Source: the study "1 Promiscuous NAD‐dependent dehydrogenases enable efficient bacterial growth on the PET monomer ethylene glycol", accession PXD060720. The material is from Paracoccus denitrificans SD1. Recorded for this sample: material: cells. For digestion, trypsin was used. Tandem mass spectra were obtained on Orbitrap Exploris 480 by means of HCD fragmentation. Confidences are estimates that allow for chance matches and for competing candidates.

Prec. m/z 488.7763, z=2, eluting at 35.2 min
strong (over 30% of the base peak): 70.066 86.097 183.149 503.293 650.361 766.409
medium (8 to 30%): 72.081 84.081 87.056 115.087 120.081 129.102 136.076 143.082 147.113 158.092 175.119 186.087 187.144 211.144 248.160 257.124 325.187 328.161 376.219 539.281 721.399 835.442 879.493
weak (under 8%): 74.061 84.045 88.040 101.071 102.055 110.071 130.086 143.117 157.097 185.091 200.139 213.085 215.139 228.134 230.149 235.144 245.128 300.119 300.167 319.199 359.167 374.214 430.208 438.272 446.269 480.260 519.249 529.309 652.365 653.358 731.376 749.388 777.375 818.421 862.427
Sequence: PINLYGATK (confidence 0.99)
Monoisotopic mass: 975.5389 Da
Mass error: -0.9 ppm
Bond coverage: 8 of 8
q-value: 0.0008
From protein: Polysaccharide biosynthesis protein CapD (Pden_0093, A1AY66)
Protein positions: 131-139
Protein's organism: Paracoccus denitrificans
Measured neutral mass: 975.538 Da
Peptide ends: one end was not made by the enzyme
Matched peaks: y1 at 147.113 | y2 at 248.160 | y3 at 319.199 | y4 at 376.219 | y5 at 539.281 | y6 at 652.365 | y7 at 766.409 | y8 at 879.493 | b2 at 211.144 | b3 at 325.187 | b4 at 438.272 | y1-H2O at 129.102 | y1-NH3 at 130.086 | y2-H2O at 230.149 | y7-NH3 at 749.388 | a2 at 183.149 | precursor-NH3^2 at 480.260 | int IN-CO at 200.139 | int IN at 228.134 | immonium P at 70.066 | immonium T at 74.061 | immonium K-NH3 at 84.081 | immonium L/I at 86.097 | immonium N at 87.056 | immonium Y at 136.076